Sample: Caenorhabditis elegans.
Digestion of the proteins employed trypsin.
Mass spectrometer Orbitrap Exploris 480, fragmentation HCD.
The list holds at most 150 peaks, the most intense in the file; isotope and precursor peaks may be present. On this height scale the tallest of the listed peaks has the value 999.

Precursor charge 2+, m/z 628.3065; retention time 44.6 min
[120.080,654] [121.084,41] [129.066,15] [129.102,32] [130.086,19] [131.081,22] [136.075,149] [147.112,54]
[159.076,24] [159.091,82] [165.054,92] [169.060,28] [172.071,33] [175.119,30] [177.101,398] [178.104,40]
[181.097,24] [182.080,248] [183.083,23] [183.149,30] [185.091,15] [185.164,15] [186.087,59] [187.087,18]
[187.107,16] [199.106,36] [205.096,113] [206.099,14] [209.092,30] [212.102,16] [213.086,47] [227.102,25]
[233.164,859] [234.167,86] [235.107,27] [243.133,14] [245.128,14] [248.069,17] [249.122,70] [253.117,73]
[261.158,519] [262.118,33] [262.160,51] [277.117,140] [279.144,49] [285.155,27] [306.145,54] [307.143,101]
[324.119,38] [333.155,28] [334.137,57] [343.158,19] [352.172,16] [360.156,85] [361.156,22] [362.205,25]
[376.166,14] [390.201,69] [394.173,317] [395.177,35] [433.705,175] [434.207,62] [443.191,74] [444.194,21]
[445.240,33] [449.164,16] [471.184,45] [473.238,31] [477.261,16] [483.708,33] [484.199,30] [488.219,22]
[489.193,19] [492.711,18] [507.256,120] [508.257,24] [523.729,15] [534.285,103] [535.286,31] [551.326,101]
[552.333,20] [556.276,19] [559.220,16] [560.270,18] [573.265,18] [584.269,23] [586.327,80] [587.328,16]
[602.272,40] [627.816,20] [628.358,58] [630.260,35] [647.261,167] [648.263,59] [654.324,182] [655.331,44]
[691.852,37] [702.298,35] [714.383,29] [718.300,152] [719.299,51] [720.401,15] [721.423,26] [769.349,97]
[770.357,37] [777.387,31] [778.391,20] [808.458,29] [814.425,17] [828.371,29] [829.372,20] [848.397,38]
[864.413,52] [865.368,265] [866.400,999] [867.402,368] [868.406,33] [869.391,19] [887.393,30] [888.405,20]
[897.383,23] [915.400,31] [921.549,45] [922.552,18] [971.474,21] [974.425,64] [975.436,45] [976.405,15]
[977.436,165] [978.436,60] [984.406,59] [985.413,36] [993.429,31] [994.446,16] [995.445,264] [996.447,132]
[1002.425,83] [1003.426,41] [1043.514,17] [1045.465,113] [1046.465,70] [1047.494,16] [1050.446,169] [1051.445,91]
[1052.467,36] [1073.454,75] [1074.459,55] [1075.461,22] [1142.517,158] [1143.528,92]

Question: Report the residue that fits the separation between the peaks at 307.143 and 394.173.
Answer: They sit 87.030 apart, and that matches serine (S) (residue mass 87.032).

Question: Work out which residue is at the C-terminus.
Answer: K, that is, lysine.

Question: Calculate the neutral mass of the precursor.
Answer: 1254.598 Da, obtained as 2 × (m/z − 1.00728).

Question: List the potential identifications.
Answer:
- IFEPDFISC[+57.0215]K, 0.99

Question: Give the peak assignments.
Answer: {"147.112": "y1", "307.143": "y2", "394.173": "y3", "507.256": "y4", "654.324": "y5", "769.349": "y6", "866.400": "y7", "433.705": "y7(2+)", "995.445": "y8", "1142.517": "y9", "261.158": "b2", "390.201": "b3", "602.272": "b5", "129.102": "y1-H2O", "130.086": "y1-NH3", "376.166": "y3-H2O", "848.397": "y7-H2O", "977.436": "y8-H2O", "584.269": "b5-H2O", "233.164": "a2", "362.205": "a3", "185.091": "int. PD-CO", "199.106": "int. EP-CO", "209.092": "int. EP-H2O", "213.086": "int. PD", "227.102": "int. EP", "248.069": "int. SC[+57.0215]", "249.122": "int. FE-CO", "277.117": "int. FE", "360.156": "int. PDF", "473.238": "int. PDFI", "489.193": "int. FEPD", "560.270": "int. PDFIS", "120.080": "imm(F)", "121.084": "imm(F) 13C", "234.167": "a2 13C", "262.160": "b2 13C", "361.156": "int. PDF 13C", "395.177": "y3 13C", "434.207": "y7(2+) 13C", "508.257": "y4 13C", "655.331": "y5 13C", "770.357": "y6 13C", "867.402": "y7 13C", "868.406": "y7 13C2", "978.436": "y8-H2O 13C", "996.447": "y8 13C", "1143.528": "y9 13C"}

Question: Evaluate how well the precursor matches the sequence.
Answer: The theoretical value, m/z 628.3050, yields a relative error of +2.4 ppm.

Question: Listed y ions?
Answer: y1, y2, y3, y4, y5, y6, y7, y8 and y9.

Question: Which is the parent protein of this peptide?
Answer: Transcription termination factor 2 (CELE_T23H2.3, P91494), residues 815 to 824.